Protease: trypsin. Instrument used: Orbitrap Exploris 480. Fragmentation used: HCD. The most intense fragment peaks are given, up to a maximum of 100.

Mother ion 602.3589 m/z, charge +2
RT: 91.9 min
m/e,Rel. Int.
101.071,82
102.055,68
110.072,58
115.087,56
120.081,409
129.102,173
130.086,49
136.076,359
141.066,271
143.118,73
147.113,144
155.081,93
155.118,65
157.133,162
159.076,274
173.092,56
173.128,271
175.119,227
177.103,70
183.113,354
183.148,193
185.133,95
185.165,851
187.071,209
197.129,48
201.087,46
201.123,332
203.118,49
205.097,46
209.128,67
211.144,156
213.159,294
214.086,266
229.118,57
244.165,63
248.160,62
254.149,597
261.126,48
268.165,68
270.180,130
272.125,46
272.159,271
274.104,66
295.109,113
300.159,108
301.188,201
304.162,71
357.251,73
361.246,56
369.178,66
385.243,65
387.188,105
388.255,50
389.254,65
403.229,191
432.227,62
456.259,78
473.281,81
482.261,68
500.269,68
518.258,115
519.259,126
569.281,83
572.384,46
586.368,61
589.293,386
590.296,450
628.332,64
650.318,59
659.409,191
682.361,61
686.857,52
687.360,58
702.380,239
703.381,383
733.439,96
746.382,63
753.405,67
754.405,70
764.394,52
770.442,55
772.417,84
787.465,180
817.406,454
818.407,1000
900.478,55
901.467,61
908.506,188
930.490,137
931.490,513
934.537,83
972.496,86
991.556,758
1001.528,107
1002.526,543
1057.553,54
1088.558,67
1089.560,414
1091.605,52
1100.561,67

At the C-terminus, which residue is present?
That is lysine (K).

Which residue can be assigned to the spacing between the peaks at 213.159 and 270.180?
The spacing comes out at 57.021. That corresponds to glycine (G), residue mass 57.021.

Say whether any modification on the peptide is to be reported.
No, none to report.

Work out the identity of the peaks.
147.11	y1
388.26	y4
572.38	y6
659.41	y7
787.47	y8
934.54	y9
991.56	y10
213.16	b2
270.18	b3
703.38	b7
129.10	y1-18
130.09	y1-17
770.44	y8-17
185.17	a2
432.23	internal VGFQ
101.07	immonium Q
120.08	immonium F

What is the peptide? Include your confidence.
IVGFQSALAAVK
Estimated confidence: 99%
Probable co-eluting peptide: LSALDIADVER, charge 2, m/z 601.32; its peaks: y1 175.12, b2 201.12, b3 272.16, y2 304.16, b4 385.24, y3 403.23, b5 500.27, y4 518.26, y5 589.29, y6 702.38, y7 817.41, y8 930.49, y9 1001.53, y10 1088.56